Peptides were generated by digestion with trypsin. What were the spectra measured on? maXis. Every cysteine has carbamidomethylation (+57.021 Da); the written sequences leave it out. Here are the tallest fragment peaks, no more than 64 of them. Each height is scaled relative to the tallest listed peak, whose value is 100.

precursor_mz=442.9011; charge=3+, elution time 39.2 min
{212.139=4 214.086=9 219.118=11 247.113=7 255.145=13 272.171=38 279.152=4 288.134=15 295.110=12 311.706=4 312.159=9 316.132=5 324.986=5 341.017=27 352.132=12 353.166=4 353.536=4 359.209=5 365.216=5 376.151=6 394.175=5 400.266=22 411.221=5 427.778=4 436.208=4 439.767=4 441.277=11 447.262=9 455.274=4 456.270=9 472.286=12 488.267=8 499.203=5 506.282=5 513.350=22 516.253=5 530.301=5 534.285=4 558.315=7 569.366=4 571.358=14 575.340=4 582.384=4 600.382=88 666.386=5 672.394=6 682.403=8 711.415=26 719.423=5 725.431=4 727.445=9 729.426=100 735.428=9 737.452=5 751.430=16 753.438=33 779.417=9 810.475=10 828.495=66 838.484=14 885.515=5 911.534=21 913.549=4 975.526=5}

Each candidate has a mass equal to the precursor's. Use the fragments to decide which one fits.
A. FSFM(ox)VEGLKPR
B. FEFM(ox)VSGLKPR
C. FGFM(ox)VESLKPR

Pick C, FGFM(ox)VESLKPR. The b and y ions that match come to 3 for A, 3 for B and 10 for C.

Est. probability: 99%
Assigned peaks:
internal M(ox)V-CO: 219.118
internal M(ox)V: 247.113
y2-NH3: 255.145
y2: 272.171
internal FM(ox): 295.110
internal GFM(ox): 352.132
y6 2+: 365.216
internal M(ox)VE: 376.151
y3: 400.266
y8-CH4SO 2+: 456.270
y8 2+: 488.267
b4: 499.203
y4: 513.350
y5: 600.382
y6-H2O: 711.415
y6: 729.426
y7-H2O: 810.475
y7: 828.495
y8-CH4SO: 911.534
y8: 975.526